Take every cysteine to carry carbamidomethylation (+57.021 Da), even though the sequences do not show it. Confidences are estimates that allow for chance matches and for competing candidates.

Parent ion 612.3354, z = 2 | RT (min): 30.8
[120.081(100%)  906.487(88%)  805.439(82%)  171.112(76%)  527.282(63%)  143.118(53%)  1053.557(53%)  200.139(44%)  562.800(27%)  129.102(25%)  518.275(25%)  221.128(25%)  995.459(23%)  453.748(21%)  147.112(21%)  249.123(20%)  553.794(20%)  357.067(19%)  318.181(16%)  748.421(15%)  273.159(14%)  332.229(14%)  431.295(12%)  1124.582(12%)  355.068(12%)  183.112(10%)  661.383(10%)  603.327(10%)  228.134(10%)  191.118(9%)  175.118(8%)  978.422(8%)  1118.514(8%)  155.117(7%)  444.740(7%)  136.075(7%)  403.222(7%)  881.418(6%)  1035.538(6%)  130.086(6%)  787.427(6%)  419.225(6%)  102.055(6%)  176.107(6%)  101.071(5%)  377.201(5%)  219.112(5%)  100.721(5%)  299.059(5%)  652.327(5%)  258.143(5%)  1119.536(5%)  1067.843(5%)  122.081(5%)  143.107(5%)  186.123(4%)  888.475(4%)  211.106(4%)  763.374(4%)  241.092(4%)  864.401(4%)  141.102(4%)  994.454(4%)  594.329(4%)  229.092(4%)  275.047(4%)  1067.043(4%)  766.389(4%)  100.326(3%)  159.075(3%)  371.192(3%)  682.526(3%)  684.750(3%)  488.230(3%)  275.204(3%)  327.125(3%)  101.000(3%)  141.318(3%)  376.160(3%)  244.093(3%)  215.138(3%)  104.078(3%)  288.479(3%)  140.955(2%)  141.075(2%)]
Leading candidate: VAFTGSTEVGKK (very high)
PTMs: none | Formula: C54H90N14O18 | Intensity explained: 73% | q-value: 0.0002 | From protein: Aldehyde dehydrogenase domain-containing protein (AXG93_3825s1230, A0A176W9A7) | Species: Marchantia polymorpha | Precursor neutral mass: 1222.656 Da | Order taken from the database: T7-E8
What each peak is: 147.11 y1, 275.20 y2, 332.23 y3, 431.30 y4, 661.38 y6, 748.42 y7, 805.44 y8, 403.22 y8 2+, 906.49 y9, 453.75 y9 2+, 1053.56 y10, 527.28 y10 2+, 1124.58 y11, 562.80 y11 2+, 171.11 b2, 318.18 b3, 419.23 b4, 129.10 y1-H2O, 130.09 y1-NH3, 787.43 y8-H2O, 888.48 y9-H2O, 444.74 y9-H2O 2+, 1035.54 y10-H2O, 518.28 y10-H2O 2+, 553.79 y11-H2O 2+, 143.12 a2, 603.33 precursor-H2O 2+, 159.08 int TG, 186.12 int GK, 191.12 int AF-CO, 219.11 int AF, 221.13 int FT-CO, 249.12 int FT, 102.06 E immonium, 120.08 F immonium

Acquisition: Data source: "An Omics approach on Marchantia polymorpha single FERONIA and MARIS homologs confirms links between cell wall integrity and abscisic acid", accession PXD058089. The sample derives from Marchantia polymorpha. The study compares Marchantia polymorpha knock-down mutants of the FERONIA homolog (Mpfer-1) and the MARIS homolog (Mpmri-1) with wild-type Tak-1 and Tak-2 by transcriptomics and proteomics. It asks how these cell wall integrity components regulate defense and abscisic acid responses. Recorded for this sample: run type: fraction series; material: thallus with rhizoids; pooled conditions: Tak-1, Tak-2, Mpfer-1, Mpmri-1; extract: strong cation exchange fractionation; fraction: SCX fraction 6. Enzyme: trypsin. Data were collected with HCD fragmentation on Q Exactive Plus.